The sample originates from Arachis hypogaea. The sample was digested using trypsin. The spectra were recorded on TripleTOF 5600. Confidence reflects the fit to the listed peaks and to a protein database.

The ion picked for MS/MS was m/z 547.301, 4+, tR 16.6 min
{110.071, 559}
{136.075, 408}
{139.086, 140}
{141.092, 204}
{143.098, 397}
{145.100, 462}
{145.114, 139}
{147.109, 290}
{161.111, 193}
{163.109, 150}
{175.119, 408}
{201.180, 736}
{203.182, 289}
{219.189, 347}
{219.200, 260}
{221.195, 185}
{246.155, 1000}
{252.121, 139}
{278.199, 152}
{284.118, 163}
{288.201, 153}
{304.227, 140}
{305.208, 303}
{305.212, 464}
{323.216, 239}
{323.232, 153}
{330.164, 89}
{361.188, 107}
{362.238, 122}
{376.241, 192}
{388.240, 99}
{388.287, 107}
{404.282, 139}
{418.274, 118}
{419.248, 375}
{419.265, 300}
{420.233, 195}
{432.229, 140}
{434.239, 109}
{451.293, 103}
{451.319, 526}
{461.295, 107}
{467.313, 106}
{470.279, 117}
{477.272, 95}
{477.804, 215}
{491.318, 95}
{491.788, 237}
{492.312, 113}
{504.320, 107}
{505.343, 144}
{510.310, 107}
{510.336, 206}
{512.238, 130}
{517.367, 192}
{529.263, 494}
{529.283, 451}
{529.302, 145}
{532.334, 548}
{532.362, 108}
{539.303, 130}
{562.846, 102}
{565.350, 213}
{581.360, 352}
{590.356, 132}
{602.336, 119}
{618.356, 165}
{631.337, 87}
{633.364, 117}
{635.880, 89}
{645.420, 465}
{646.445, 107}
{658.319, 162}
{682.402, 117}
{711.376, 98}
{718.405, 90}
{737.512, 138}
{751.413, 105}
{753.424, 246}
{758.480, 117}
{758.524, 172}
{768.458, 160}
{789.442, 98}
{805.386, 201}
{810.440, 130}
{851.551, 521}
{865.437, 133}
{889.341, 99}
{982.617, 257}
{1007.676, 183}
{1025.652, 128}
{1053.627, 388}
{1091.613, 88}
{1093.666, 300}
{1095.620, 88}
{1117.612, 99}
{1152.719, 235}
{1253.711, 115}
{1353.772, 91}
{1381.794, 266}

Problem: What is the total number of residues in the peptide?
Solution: Its length is 14 residues.

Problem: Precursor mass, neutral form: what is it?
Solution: 2185.175 Da, from (m/z − 1.00728) × 4.

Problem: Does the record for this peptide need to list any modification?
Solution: Yes. Modification entry: an iTRAQ 8-plex tag on the N-terminus and an iTRAQ 8-plex tag on K1.

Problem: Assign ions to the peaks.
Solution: 175.119 = y1 | 246.155 = y2 | 361.188 = y3 | 529.263 = y5 | 658.319 = y6 | 805.386 = y7 | 737.512 = b1 | 851.551 = b2 | 1053.627 = b4 | 1152.719 = b5 | 1381.794 = b7 | 512.238 = y5-NH3 | 682.402 = b7-H2O 2+ | 305.212 = whole tag

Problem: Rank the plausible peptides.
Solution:
  [iTRAQ8plex]-K[iTRAQ8plex]NMAVTQFEPADAR: 0.99

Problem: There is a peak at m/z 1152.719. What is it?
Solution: m/z 1152.719: b5, the first 5 residues (KNMAV), charge 1+.

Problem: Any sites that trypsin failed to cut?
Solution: missed=1; after K1.

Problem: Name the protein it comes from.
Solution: Aminopeptidase (Ahy_A08g038721, A0A445BU74), residues 130 to 143; it is shared, with other genes numbering 2.